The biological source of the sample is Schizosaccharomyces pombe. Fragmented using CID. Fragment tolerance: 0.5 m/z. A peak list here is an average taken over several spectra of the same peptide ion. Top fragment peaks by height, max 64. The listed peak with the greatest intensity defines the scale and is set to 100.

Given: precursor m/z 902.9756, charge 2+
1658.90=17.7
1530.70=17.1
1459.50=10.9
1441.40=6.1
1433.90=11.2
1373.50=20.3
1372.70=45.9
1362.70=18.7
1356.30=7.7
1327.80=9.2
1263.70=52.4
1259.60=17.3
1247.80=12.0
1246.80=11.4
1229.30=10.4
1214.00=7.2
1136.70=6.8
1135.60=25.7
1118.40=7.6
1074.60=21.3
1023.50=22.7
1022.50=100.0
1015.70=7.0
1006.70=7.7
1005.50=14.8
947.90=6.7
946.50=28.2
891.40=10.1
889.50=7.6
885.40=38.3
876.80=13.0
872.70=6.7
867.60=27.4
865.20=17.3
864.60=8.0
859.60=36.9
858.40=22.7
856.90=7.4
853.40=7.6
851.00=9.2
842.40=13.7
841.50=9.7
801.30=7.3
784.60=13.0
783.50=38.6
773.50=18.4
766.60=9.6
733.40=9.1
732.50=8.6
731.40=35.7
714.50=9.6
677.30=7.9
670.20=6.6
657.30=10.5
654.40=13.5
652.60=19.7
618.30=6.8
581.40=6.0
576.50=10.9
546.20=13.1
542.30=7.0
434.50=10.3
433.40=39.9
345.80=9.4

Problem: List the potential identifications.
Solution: IEEAVQIYQNALSAQK
Confidence in the match: secure, 99%

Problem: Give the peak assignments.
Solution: y4 = 433.40 | y5 = 546.20 | y7 = 731.40 | y8 = 859.60 | y9 = 1022.50 | y10 = 1135.60 | y11 = 1263.70 | y12 = 1362.70 | y13 = 1433.90 | b5 = 542.30 | b6 = 670.20 | b7 = 783.50 | b8 = 946.50 | b9 = 1074.60 | b11 = 1259.60 | b12 = 1372.70 | b14 = 1530.70 | b15 = 1658.90 | y8-H2O = 841.50 | y8-NH3 = 842.40 | y9-NH3 = 1005.50 | y4 iso1 = 434.50 | y7 iso1 = 732.50 | b7 iso1 = 784.60 | y9 iso1 = 1023.50 | y10 iso1 = 1136.70 | b12 iso1 = 1373.50

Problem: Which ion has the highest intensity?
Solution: The signal at m/z 1022.50 is annotated y9: the last 9 residues (YQNALSAQK), charge 1+.

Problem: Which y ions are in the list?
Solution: y4, y5, y7, y8, y9, y10, y11, y12 and y13.

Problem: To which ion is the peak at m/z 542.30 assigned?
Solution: m/z 542.30 represents b5, namely the first 5 residues (IEEAV), charge 1+.

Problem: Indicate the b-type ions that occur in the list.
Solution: b5, b6, b7, b8, b9, b11, b12, b14 and b15.